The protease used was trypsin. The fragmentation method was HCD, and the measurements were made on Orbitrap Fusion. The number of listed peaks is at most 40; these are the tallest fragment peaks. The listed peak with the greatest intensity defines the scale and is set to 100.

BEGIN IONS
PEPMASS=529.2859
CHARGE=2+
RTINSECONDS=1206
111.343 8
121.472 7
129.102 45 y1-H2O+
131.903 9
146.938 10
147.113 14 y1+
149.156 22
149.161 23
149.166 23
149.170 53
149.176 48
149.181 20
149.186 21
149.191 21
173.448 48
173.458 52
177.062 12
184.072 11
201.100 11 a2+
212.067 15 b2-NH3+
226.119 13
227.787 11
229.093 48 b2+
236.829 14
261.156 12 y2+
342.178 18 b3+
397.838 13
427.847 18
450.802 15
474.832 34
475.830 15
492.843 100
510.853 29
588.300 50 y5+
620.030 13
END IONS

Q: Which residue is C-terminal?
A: Lysine, written K.

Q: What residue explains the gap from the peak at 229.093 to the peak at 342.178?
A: Gap 113.085: leucine or isoleucine (L/I), residue mass 113.084.

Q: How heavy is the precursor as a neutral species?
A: The calculation (m/z − 1.00728) × 2 returns 1056.557 Da.

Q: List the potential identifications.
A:
1. NNLKPTENK (98%)

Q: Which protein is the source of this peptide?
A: Sodium/glutamate symporter (HMPREF3221_02187, A0A133NFU0), residues 188 to 196.